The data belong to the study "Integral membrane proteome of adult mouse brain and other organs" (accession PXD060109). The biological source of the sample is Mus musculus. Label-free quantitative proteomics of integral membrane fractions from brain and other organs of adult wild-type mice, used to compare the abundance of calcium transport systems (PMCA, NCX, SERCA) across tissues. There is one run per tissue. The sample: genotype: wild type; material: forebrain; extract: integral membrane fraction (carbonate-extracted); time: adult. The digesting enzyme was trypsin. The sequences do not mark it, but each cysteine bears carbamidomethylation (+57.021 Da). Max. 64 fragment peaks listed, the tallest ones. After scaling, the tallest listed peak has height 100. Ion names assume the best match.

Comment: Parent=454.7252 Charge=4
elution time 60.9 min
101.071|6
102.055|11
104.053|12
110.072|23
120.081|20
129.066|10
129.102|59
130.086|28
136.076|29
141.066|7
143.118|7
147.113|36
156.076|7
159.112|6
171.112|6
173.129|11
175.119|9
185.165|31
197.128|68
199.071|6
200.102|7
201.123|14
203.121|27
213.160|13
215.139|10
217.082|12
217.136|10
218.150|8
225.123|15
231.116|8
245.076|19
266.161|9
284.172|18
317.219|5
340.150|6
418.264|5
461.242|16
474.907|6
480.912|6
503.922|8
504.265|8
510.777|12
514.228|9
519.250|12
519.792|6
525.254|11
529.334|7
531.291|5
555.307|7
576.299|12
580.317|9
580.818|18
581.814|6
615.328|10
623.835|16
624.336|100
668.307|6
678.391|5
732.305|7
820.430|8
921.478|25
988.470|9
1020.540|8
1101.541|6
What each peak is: [(129.102, "y1-H2O"), (147.113, "y1"), (130.086, "y1-NH3"), (110.072, "H immonium"), (284.172, "y2"), (225.123, "b2-H2O"), (104.053, "M immonium"), (102.055, "a1"), (525.254, "y13+++"), (215.139, "a2"), (514.228, "y4"), (266.161, "y2-H2O"), (200.102, "y3++"), (732.305, "y6"), (340.150, "b3-H2O")]
Matches:
* ELDELKKEVAM[+15.9949]DDHK, good
Chemical formula: C76H126N20O29S; Monoisotopic mass: 1814.8720 Da; Mass error: -0.2 ppm; Intensity explained: 28%; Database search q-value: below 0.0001; Protein: Sodium/potassium-transporting ATPase subunit alpha-2 (Atp1a2, Q6PIE5); Protein's organism: Mus musculus; Precursor neutral mass: 1814.872 Da; Order taken from the database: E1-L2, D3-V9, A10-M11